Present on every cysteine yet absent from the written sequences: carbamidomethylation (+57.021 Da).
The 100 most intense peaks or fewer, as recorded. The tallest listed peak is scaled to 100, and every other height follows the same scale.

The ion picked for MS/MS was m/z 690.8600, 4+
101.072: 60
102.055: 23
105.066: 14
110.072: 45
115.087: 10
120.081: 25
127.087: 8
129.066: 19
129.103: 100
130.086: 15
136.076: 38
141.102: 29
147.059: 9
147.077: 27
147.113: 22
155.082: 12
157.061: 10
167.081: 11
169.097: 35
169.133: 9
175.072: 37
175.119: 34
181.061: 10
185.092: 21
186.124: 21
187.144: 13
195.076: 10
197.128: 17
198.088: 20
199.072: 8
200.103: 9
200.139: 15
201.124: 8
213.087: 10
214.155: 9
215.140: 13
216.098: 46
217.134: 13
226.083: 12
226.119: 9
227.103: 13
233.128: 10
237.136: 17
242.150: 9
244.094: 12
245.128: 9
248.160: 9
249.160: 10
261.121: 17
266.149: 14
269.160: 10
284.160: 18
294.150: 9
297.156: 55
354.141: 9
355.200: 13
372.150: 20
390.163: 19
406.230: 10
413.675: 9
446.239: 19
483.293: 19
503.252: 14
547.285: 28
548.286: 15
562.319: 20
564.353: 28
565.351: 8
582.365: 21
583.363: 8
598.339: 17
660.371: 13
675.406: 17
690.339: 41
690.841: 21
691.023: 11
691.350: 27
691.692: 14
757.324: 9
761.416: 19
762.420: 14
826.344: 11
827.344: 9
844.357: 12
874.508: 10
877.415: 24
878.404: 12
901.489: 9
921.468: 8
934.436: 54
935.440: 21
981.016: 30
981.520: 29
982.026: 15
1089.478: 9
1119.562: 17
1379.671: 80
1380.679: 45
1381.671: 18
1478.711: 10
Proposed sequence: SSSQIPAQPSVAKVPYGKGPSFNQER via the M+1 peak
Confidence: probable, 90%
Calculated monoisotopic mass: 2758.4038 Da
Organism: Homo sapiens
Annotation: {"1379.671": "y12", "101.072": "imm(Q)", "297.156": "int(PAQ)", "934.436": "y8", "1380.679": "y12 isotope", "136.076": "imm(Y)", "175.072": "b2", "175.119": "y1", "981.016": "y18²⁺", "981.520": "y18²⁺ isotope", "147.077": "a2", "120.081": "imm(F)", "877.415": "y7", "102.055": "imm(E)", "582.365": "int(PSVAKV)", "935.440": "y8 isotope", "372.150": "b4-H2O", "483.293": "int(PSVAK)", "390.163": "b4", "446.239": "int(PYGK)", "1381.671": "y12 2nd isotope", "284.160": "int(PSV)", "1119.562": "y10", "982.026": "y18²⁺ 2nd isotope", "503.252": "b5", "266.149": "int(PSV-H2O)", "355.200": "int(PSVA)", "244.094": "b3-H2O", "157.061": "b2-H2O", "583.363": "int(PSVAKV) isotope"}

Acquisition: Species sampled: Homo sapiens. The sample: material: peripheral blood mononuclear cells; treatment: inflammatory stimulation; extract: cytoplasmic protein fraction; method: Q Exactive, shotgun LC-MS/MS. Peptides were generated by digestion with trypsin. MS2 fragmentation method: HCD.